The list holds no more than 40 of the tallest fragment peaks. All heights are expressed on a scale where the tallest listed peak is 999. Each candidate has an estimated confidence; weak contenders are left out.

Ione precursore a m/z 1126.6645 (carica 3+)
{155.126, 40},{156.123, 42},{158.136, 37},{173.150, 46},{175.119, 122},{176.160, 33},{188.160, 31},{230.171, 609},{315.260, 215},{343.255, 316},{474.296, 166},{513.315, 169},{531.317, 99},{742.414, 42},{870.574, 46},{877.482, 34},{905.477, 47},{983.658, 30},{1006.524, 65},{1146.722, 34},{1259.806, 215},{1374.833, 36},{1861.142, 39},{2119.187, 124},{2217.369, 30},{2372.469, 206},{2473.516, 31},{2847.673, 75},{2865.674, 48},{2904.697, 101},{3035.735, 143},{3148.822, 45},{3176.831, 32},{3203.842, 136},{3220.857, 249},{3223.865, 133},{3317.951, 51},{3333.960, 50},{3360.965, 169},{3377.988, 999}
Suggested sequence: [+229.1629]-IMGPNYTPGK[+229.1629]K[+229.1629]EDLYLK[+229.1629]PIQR
Match confidence: 0.99
Matched intensity: 78%
Bonds covered: 14 of 20
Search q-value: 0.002
From protein: Elongation factor 2 (EEF2, P13639)
Location: 429-449
Organism: Homo sapiens
Residues the ladder does not order: P4-N5, P8-K10, K11-E12, P18-Q20
Ion assignments:
- 3377.988: prec
- 230.171: tag ion
- 343.255: b(1)
- 1259.806: y(8)
- 315.260: a(1)
- 2372.469: y(14)
- 513.315: y(4)
- 474.296: b(2)
- 3035.735: y(20)
- 2119.187: b(13)
- 175.119: y(1)
- 2904.697: y(19)
- 531.317: b(3)
- 2847.673: y(18)
- 1006.524: b(7)
- 2865.674: b(17)
- 905.477: b(6)
- 870.574: y(5)
- 742.414: b(5)
- 1861.142: y(11)
- 1374.833: y(9)
- 1146.722: y(7)
- 877.482: a(6)
- 2473.516: y(15)
- 983.658: y(6)

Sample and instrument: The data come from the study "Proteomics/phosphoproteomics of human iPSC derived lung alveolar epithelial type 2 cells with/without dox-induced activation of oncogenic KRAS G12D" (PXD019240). The sample originates from Homo sapiens. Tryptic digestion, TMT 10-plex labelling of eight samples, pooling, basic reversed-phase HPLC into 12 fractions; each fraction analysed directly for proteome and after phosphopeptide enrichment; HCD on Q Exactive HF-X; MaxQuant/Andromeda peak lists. Sample conditions: strain: iPSC line with NKX2-1 GFP and SFTPC tdTomato reporters; material: iPSC-derived alveolar epithelial type 2 cells; genotype: doxycycline-inducible KRAS G12D in AAVS1; extract: whole proteome; tmt mix: doxycycline vs vehicle. Digestion: trypsin. The instrument used was Q Exactive HF-X. Where isotope peaks gave a fragment's charge, it was converted to its singly charged m/z.